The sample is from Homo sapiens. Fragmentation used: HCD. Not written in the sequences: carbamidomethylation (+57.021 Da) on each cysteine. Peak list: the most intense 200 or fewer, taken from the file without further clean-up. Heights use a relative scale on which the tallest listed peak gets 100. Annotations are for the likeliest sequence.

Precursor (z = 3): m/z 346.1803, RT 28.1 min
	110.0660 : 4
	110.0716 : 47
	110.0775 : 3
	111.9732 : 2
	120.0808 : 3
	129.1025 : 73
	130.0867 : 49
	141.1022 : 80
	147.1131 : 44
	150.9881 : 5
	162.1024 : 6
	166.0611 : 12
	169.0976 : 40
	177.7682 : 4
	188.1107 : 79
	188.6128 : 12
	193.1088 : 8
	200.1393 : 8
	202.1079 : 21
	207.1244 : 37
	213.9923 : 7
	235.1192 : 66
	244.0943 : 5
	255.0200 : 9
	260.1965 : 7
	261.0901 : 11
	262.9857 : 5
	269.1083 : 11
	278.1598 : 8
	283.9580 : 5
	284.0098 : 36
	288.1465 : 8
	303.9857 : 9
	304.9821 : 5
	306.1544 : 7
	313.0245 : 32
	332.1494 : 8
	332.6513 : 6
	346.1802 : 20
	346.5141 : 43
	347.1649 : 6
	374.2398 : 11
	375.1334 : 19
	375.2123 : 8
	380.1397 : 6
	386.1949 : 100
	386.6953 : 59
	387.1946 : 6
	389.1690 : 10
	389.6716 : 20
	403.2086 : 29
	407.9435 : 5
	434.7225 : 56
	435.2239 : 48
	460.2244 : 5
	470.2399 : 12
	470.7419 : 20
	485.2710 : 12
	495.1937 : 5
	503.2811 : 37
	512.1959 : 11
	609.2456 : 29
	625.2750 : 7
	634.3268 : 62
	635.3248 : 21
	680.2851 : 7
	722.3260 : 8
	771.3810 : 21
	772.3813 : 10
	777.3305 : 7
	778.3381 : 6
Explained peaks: 147.1131 -> y1+ +K, 260.1965 -> y2+ +L, 374.2398 -> y3+ +N, 503.2811 -> y4+ +E, 634.3268 -> y5+ +M, 771.3810 -> y6+ +H, 386.1949 -> y6++, 434.7225 -> y7++ +P, 470.2399 -> y8++ +A, 169.0976 -> b2+ +PA, 403.2086 -> b4+ +PH, 202.1079 -> b4++, 332.1494 -> b6++ +ME, 777.3305 -> b7+ +N, 389.1690 -> b7++, 129.1025 -> y1-H2O+, 130.0867 -> y1-NH3+, 485.2710 -> y4-H2O+, 141.1022 -> a2+, 375.2123 -> a4+, 346.1802 -> precursor+++, 207.1244 -> int PH-CO, 235.1192 -> int PH, 244.0943 -> int EN, 261.0901 -> int ME, 269.1083 -> int HM, 306.1544 -> int APH, 375.1334 -> int MEN, 512.1959 -> int HMEN, 609.2456 -> int PHMEN, 722.3260 -> int PHMENL, 110.0716 -> H immonium, 332.6513 -> b6++ M+1, 386.6953 -> y6++ M+1, 387.1946 -> y6++ M+2, 435.2239 -> y7++ M+1, 635.3248 -> y5+ M+1, 772.3813 -> y6+ M+1, 778.3381 -> b7+ M+1
Putative peptide: PAPHMENLK
P(correct): 0.99
Other contenders: none
Chemical formula: C45H73N13O13S
Calculated mass: 1035.5172 Da
Backbone bonds with an ion: 8 of 8
From protein: Kinetochore-associated protein NSL1 homolog (NSL1, Q96IY1)
Protein positions: 166-174
Organism: Homo sapiens
Residues the ladder does not order: none